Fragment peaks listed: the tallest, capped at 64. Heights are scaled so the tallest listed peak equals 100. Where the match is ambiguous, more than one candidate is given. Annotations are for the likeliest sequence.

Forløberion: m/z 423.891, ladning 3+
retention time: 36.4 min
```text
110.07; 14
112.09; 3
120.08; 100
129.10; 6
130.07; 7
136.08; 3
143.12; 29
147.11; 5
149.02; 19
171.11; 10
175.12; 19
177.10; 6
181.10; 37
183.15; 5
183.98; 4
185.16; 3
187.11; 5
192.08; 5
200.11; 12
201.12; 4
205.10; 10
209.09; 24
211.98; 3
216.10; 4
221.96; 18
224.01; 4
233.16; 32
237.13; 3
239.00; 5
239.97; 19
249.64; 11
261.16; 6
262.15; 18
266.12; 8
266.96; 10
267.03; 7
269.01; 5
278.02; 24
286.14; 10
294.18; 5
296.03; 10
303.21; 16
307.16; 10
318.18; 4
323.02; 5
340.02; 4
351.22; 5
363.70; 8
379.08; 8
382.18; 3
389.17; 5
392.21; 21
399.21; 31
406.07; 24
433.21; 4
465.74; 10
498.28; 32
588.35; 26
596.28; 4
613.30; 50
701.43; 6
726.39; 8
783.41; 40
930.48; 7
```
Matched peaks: 110.07 (Imm-H) | 112.09 (Imm-R-NH3) | 120.08 (Imm-F) | 143.12 (int(GL-CO)) | 171.11 (int(GL)) | 175.12 (y1) | 177.10 (int(FG-CO)) | 200.11 (y3++) | 205.10 (int(FG)) | 209.09 (b2-H2O) | 233.16 (int(IF-CO)) | 237.13 (int(VH)) | 249.64 (y4++) | 261.16 (int(IF)) | 262.15 (y2) | 286.14 (int(GLD)) | 307.16 (y5++) | 318.18 (int(IFG)) | 363.70 (y6++) | 382.18 (y3-NH3) | 392.21 (y7++) | 399.21 (y3) | 433.21 (int(FGLD)) | 465.74 (y8++) | 498.28 (y4) | 596.28 (y5-NH3) | 613.30 (y5) | 726.39 (y6) | 783.41 (y7) | 930.48 (y8)
Likeliest peptide: EPIFGLDVHSR
Confidence in the match: secure, 99%
Lower-ranked matches: nothing close
Matched intensity: 62%
Backbone bonds with an ion: 8 of 10
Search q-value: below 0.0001
Order not shown by the fragments: E1-I3

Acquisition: Protease used: trypsin. Precursors were fragmented using HCD; instrument: Q Exactive.